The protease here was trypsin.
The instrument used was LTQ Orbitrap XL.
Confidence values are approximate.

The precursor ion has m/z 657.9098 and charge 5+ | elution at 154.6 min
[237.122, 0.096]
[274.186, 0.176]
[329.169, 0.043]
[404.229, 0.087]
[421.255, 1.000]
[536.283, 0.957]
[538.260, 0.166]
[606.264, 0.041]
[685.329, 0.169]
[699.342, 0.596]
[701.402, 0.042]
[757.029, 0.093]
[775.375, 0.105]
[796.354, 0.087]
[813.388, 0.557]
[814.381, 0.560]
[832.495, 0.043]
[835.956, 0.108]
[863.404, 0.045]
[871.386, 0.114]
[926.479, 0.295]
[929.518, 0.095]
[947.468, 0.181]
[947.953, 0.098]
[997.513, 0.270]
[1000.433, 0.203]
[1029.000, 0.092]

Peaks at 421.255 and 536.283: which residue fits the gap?
gap=115.028; residue=aspartate (D); residue mass=115.027

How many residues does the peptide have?
Residue count: 28.

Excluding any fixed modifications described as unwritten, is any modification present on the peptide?
No modification to report.

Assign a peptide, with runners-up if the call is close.
TAIHDFEGEQTYSEKPGHNFALNYDFVR
Match confidence: confident

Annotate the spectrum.
274.186 → y2 +VR
421.255 → y3 +F
536.283 → y4 +D
699.342 → y5 +Y
813.388 → y6 +N
926.479 → y7 +L
997.513 → y8 +A
775.375 → y13++
947.468 → y16++ +SEK
1029.000 → y17++ +Y
538.260 → b5
685.329 → b6 +F
814.381 → b7 +E
871.386 → b8 +G
1000.433 → b9 +E
404.229 → y3-NH3
796.354 → b7-H2O
606.264 → b11-H2O++

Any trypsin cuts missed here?
No missed sites.

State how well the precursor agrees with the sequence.
Calculated m/z: 657.9105; error: -1.1 ppm.

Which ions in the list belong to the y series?
y2, y3, y4, y5, y6, y7, y8, y13, y16 and y17.